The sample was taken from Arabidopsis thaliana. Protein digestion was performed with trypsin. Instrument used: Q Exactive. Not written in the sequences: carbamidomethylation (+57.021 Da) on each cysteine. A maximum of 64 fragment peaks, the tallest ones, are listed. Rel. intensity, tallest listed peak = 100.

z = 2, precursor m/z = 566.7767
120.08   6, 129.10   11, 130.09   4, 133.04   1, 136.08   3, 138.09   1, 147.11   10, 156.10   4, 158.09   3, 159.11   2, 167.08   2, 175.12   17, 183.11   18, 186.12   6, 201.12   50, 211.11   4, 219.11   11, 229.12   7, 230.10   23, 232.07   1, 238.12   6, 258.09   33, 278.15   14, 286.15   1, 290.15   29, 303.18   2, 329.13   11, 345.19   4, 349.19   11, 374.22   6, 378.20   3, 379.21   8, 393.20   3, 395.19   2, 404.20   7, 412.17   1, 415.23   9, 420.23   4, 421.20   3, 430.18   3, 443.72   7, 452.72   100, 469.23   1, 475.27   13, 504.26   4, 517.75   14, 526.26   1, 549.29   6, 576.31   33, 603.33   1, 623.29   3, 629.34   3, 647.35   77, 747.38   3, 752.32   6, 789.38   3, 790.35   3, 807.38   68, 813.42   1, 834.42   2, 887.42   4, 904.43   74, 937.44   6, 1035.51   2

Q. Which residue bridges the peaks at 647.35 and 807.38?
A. Difference 160.03, in line with cysteine (C) with carbamidomethylation (residue mass 160.03).

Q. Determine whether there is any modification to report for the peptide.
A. No modifications to list.

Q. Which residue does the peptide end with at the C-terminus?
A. The residue is arginine (R).

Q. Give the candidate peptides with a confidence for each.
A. EVPCATTAQR - 99%

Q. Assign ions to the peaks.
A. imm C(cam) at 133.04, y1-NH3 at 158.09, y1 at 175.12, a2 at 201.12, b2-H2O at 211.11, b2 at 229.12, int(PC-CO) at 230.10, int(CA) at 232.07, int(PC) at 258.09, y2-NH3 at 286.15, y2 at 303.18, int(PCA) at 329.13, y3 at 374.22, y7-H2O++ at 395.19, y7++ at 404.20, int(PCAT) at 430.18, y8-H2O++ at 443.72, y8++ at 452.72, y4 at 475.27, y5 at 576.31, y6-H2O at 629.34, y6 at 647.35, y7-H2O at 789.38, y7-NH3 at 790.35, y7 at 807.38, y8 at 904.43